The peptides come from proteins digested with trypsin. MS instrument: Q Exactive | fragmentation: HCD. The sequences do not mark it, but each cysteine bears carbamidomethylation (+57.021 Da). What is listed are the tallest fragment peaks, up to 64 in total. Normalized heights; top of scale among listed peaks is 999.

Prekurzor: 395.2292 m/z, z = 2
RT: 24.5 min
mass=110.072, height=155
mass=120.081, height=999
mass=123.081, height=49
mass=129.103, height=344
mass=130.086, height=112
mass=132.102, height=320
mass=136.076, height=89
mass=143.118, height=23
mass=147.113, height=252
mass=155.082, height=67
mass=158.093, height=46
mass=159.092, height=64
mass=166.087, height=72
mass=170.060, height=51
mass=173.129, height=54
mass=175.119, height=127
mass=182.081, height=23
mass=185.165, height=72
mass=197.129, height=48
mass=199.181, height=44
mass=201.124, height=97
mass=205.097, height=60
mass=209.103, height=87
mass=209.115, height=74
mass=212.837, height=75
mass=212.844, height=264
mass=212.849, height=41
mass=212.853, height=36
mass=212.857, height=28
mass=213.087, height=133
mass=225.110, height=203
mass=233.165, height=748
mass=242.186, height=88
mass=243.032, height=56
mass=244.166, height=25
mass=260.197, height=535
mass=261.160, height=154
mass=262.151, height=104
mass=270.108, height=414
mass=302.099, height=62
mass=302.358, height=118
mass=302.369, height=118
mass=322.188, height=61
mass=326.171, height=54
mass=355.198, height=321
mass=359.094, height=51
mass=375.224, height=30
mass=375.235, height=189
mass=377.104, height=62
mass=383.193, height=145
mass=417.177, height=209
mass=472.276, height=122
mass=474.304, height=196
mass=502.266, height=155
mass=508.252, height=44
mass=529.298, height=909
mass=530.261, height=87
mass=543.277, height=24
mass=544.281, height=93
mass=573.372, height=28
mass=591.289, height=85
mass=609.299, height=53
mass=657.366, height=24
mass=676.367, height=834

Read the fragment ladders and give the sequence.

The neutral mass calculated from the precursor m/z 395.2292 and charge 2+ is 788.444 Da.

y fragments, read from the C-terminus, starting with one water and one proton (19.018):
y1 147.113: +128.095 = K
y2 260.197: +113.084 = L/I
y3 375.224: +115.027 = D
y4 472.276: +97.052 = P
y5 529.298: +57.022 = G
y6 676.367: +147.069 = F
The last y ion falls 113.08 short of MH+, which corresponds to L/I

b ions, from the N-terminus, starting at a proton (1.007):
b2 261.160: +260.153 = a gap consistent with F + L/I
b 530.261: +269.101 = an unread stretch
What remains between the final b ion and the whole peptide (MH+, less water)? 241.18 = a gap consistent with K + L/I

matched_peptide = IFGPDIK; calculated_mass = 788.443 Da. The ladders do not distinguish L from I.

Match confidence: confident, 99%
Matched peaks: 120.081 -> imm(F), 129.103 -> y1-H2O, 130.086 -> y1-NH3, 147.113 -> y1, 155.082 -> internal-GP, 205.097 -> internal-FG, 213.087 -> internal-PD, 233.165 -> a2, 242.186 -> y2-H2O, 260.197 -> y2, 261.160 -> b2, 270.108 -> internal-GPD, 326.171 -> internal-PDI, 375.224 -> y3, 383.193 -> internal-GPDI, 417.177 -> internal-FGPD, 472.276 -> y4, 502.266 -> a5, 529.298 -> y5, 530.261 -> b5, 676.367 -> y6